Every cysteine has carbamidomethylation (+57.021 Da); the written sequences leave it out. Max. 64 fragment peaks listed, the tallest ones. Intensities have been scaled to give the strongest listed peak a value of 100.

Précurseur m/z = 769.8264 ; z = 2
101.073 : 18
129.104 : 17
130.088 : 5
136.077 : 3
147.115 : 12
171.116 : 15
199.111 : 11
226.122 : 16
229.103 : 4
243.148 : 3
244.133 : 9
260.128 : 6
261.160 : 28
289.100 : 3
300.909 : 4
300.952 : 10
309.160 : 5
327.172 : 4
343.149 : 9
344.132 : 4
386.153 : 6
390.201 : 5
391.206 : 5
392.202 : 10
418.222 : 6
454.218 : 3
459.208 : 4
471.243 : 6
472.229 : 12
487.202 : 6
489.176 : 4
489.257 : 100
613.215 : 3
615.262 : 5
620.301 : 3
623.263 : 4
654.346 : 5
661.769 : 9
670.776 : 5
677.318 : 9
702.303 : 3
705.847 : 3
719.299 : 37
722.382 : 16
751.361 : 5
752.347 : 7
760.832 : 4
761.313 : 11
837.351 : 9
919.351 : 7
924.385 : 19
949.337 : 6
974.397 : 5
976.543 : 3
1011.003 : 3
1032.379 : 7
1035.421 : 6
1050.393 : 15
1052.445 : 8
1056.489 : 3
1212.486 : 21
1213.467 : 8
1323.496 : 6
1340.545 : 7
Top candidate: TPQCQSCGMPMNK 99%
Calculated monoisotopic mass: 1537.6146 Da
Matched intensity: 80%
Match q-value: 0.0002
Source protein: Putative zinc ribbon domain-containing protein (BTBSAS_50074, A0A1D2L4Q4)
Observed mass: 1537.638 Da
Order not shown by the fragments: none
Peak assignments:
101.073 : 18 = imm(Q)
129.104 : 17 = y_1-H2O+
130.088 : 5 = y_1-NH3+
136.077 : 3 = none
147.115 : 12 = y_1+
171.116 : 15 = a_2+
199.111 : 11 = b_2+
226.122 : 16 = int(PQ)
229.103 : 4 = int(MP)
243.148 : 3 = y_2-H2O+
244.133 : 9 = y_2-NH3+
260.128 : 6 = none
261.160 : 28 = y_2+
289.100 : 3 = int(QC)
300.909 : 4 = none
300.952 : 10 = none
309.160 : 5 = b_3-H2O+
327.172 : 4 = b_3+
343.149 : 9 = int(PMN)
344.132 : 4 = none
386.153 : 6 = int(PQC)
390.201 : 5 = none
391.206 : 5 = none
392.202 : 10 = y_3+
418.222 : 6 = none
454.218 : 3 = none
459.208 : 4 = a_4+
471.243 : 6 = y_4-H2O+
472.229 : 12 = y_4-NH3+
487.202 : 6 = b_4+
489.176 : 4 = none
489.257 : 100 = y_4+
613.215 : 3 = none
615.262 : 5 = b_5+
620.301 : 3 = y_5+
623.263 : 4 = none
654.346 : 5 = none
661.769 : 9 = y_11-H2O++
670.776 : 5 = y_11++
677.318 : 9 = y_6+
702.303 : 3 = b_6+
705.847 : 3 = none
719.299 : 37 = y_12++
722.382 : 16 = none
751.361 : 5 = none
752.347 : 7 = none
760.832 : 4 = precursor-H2O++
761.313 : 11 = precursor-NH3++
837.351 : 9 = y_7+
919.351 : 7 = b_8+
924.385 : 19 = y_8+
949.337 : 6 = none
974.397 : 5 = none
976.543 : 3 = none
1011.003 : 3 = none
1032.379 : 7 = b_9-H2O+
1035.421 : 6 = y_9-NH3+
1050.393 : 15 = b_9+
1052.445 : 8 = y_9+
1056.489 : 3 = none
1212.486 : 21 = y_10+
1213.467 : 8 = none
1323.496 : 6 = y_11-NH3+
1340.545 : 7 = y_11+

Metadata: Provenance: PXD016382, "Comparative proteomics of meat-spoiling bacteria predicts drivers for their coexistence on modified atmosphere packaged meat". Experimental condition: material: bacterial cells; medium: meat simulation medium; time: exponential growth phase. Peptides were produced with trypsin as the protease. Instrument: Q Exactive HF-X (fragmentation by HCD).